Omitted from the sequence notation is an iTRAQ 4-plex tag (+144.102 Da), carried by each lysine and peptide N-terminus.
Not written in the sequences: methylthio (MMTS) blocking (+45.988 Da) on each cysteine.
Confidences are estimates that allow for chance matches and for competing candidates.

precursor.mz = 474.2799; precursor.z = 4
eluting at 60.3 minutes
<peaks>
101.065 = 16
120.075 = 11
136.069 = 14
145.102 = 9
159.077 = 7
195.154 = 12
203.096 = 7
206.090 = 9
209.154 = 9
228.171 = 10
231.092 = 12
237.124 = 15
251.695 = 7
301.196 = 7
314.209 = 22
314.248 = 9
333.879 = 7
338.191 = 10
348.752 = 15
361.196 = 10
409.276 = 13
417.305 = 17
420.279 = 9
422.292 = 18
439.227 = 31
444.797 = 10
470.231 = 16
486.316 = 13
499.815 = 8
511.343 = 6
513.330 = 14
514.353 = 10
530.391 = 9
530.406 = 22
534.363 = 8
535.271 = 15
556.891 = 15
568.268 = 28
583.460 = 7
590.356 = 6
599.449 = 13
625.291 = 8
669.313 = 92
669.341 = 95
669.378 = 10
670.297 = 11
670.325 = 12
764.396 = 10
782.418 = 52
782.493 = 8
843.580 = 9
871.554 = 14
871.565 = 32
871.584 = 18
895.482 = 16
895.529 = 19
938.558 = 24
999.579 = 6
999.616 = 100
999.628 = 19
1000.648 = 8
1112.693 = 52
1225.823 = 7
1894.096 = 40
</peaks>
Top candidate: KLPPFQIITETYR (confidence 99%)
Mods: only the fixed ones
Elemental formula: C84[13C]6H144N20[15N]2O22
Theoretical neutral mass: 1893.0968 Da
Error: -3.3 ppm
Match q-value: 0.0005
Protein: Protein TIC 214 (TIC214, P56785)
Organism: Arabidopsis thaliana
Precursor neutral mass: 1893.090 Da
Labelled peaks: 209.154 b1^2, 417.305 b1, 439.227 y3, 530.391 b2, 568.268 y4, 599.449 a3, 669.313 y5, 764.396 y6-18, 782.418 y6, 871.565 b5, 895.482 y7, 999.628 b6, 1112.693 b7, 1894.096 prec

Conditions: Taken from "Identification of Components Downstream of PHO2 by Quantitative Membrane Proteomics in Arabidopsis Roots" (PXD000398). This one is from Arabidopsis thaliana. Experimental condition: material: root; fraction: SCX fraction 48. Proteins were proteolysed with trypsin. Instrument used: TripleTOF 5600.